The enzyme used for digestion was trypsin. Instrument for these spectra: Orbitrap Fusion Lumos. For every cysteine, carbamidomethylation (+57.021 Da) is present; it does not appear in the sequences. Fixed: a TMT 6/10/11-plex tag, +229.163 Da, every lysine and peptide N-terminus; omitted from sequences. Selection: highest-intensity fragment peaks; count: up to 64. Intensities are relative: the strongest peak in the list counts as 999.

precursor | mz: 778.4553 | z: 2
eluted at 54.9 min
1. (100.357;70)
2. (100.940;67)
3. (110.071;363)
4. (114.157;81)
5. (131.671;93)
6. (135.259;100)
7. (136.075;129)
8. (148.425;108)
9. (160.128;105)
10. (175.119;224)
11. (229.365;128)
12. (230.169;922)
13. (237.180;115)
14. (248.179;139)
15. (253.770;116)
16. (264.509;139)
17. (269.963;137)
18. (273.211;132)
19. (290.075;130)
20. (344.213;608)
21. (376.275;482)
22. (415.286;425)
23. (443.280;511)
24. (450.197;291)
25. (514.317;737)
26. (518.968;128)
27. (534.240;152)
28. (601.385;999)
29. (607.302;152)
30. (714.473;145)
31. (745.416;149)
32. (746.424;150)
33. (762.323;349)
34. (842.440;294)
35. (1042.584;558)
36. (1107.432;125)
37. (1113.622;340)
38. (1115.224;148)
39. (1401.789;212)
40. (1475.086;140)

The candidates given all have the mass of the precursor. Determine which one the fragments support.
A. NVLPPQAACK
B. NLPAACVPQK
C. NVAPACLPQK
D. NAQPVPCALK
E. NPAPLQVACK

NVAPACLPQK, labeled C. Matching the b and y ions to the spectrum gives 4 for A, 3 for B, 9 for C, 2 for D and 2 for E.

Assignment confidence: firm
Annotation: 601.385 is y3, 230.169 is tag ion, 514.317 is b3, 344.213 is b1, 1042.584 is y7, 443.280 is b2, 376.275 is y1, 415.286 is a2, 1113.622 is y8, 842.440 is b6, 714.473 is y4